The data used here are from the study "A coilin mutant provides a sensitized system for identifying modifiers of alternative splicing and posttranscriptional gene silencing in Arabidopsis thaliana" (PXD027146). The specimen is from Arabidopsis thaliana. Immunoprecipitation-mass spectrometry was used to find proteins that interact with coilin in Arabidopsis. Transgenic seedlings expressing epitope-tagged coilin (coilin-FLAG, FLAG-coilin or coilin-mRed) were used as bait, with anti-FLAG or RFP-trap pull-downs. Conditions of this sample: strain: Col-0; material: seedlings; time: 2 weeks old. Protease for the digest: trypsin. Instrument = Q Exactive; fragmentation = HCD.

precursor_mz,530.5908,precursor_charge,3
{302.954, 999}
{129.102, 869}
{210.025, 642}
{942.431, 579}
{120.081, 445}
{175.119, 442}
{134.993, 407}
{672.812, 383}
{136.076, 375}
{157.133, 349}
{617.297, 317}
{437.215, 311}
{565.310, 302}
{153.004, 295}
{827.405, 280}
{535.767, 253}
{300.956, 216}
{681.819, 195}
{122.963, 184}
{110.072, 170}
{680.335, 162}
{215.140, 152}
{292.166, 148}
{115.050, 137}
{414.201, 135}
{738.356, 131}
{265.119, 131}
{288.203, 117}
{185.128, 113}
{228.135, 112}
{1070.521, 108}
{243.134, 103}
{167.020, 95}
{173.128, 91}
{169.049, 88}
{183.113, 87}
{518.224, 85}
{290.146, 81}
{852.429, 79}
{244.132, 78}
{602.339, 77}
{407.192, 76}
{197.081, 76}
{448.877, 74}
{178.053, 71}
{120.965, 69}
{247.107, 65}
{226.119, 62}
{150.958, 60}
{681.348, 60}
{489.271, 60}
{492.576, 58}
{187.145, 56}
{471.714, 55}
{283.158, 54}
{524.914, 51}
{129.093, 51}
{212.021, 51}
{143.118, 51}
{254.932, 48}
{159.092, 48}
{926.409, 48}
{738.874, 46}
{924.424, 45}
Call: [+43.0058]-ALEYKDFDKFDR
Confidence: 90%
Runners-up: nothing close
Modifications: carbamylation on the N-terminus | Precursor error: -1.0 ppm | Matched intensity: 47% | Backbone bonds with an ion: 11 of 11 | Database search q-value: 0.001 | Stretches of unproven order: none
Ion assignments: b1 115.050, imm(F) 120.081, imm(Y) 136.076, y1 175.119, int(LE-CO) 215.140, b2 228.135, int(LE) 243.134, y4++ 283.158, y2 290.146, int(YK) 292.166, int(YKD) 407.192, y6++ 414.201, y3 437.215, y7++ 471.714, y11+++ 492.576, precursor-NH3+++ 524.914, y8++ 535.767, y4 565.310, y9++ 617.297, y10-H2O++ 672.812, y5 680.335, y10++ 681.819, y11++ 738.356, y6 827.405, y7-H2O 924.424, y7 942.431, y8 1070.521